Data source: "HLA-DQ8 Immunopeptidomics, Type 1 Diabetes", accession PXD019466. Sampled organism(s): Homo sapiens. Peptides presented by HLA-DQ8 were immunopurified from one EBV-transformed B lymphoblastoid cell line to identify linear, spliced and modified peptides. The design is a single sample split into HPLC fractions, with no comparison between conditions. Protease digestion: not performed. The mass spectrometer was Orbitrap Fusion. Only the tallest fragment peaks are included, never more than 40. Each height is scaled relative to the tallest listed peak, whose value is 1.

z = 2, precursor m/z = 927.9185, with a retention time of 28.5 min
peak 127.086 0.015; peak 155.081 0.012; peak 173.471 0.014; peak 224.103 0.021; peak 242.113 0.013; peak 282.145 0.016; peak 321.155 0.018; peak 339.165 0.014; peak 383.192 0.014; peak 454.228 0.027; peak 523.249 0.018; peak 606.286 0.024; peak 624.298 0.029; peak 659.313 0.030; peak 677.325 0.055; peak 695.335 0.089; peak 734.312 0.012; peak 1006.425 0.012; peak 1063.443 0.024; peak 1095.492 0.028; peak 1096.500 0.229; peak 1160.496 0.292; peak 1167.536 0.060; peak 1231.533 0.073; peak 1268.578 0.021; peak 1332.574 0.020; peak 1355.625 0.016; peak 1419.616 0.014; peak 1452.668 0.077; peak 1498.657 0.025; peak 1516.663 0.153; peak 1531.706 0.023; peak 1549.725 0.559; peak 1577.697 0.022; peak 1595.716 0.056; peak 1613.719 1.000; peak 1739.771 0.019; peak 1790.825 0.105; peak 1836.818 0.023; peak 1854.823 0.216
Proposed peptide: GPSPPSTAPGGSGAGEERM[Oxidation]P
Certainty: very strong, 99%
Mods: oxidation on M19; Formula: C75H119N23O30S; Calculated mass: 1853.8214 Da; Intensity explained: 93%; Bonds covered: 11 of 19; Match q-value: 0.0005; Protein match: Interleukin-2 receptor subunit beta (IL2RB, P14784); Location: 437-456; Taxon: Homo sapiens; Observed mass: 1853.822 Da
Assigned peaks: a2 (127.086), b2 (155.081), b3-H2O (224.103), b3 (242.113), int PSP (282.145), b4-H2O (321.155), b4 (339.165), int PPST (383.192), int PPSTA (454.228), b6 (523.249), b7-H2O (606.286), b7 (624.298), b8-H2O (677.325), b8 (695.335), y6 (734.312), y10 (1006.425), y11 (1063.443), y12-CH4SO (1096.500), y12 (1160.496), y13-CH4SO (1167.536), y13 (1231.533), y14-CH4SO (1268.578), y14 (1332.574), y15 (1419.616), y16-CH4SO (1452.668), y16-H2O (1498.657), y16 (1516.663), y17-CH4SO (1549.725), y17-H2O (1595.716), y17 (1613.719), b19 (1739.771), parent (1854.823)